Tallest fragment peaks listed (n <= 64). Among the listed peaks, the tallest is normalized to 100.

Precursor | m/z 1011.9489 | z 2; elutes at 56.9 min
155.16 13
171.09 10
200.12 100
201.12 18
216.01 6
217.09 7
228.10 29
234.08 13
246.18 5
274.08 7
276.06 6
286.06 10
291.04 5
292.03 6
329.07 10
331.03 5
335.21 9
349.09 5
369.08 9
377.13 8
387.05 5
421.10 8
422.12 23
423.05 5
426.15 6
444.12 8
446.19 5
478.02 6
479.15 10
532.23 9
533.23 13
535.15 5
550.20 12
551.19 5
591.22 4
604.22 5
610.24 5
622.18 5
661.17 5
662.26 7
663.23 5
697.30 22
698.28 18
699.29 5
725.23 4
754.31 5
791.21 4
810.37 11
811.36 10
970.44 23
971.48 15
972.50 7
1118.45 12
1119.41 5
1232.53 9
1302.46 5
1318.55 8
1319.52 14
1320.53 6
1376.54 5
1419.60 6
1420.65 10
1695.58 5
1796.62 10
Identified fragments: y2 234.08 | y3 335.21 | y4 422.12 | y5 550.20 | y6 697.30 | y7 810.37 | y8 970.44 | y11 1318.55 | y12 1419.60 | b2 228.10 | b3 329.07 | b4 444.12 | b5 604.22 | y2-H2O 216.01 | y2-NH3 217.09 | y5-H2O 532.23 | y5-NH3 533.23 | b4-H2O 426.15 | a2 200.12 | y4 iso1 423.05 | y5 iso1 551.19 | y8 iso1 971.48
Candidate: [Carbamidomethyl]-AVTDC[Carbamidomethyl]TSNFC[Carbamidomethyl]LFQSTSK
Estimated confidence: moderate
Other possibilities: none
Measured neutral mass: 2021.883 Da

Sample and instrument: Protein digestion was performed with trypsin. The peptide ions were fragmented by HCD. Fragment tolerance: 0.5 m/z.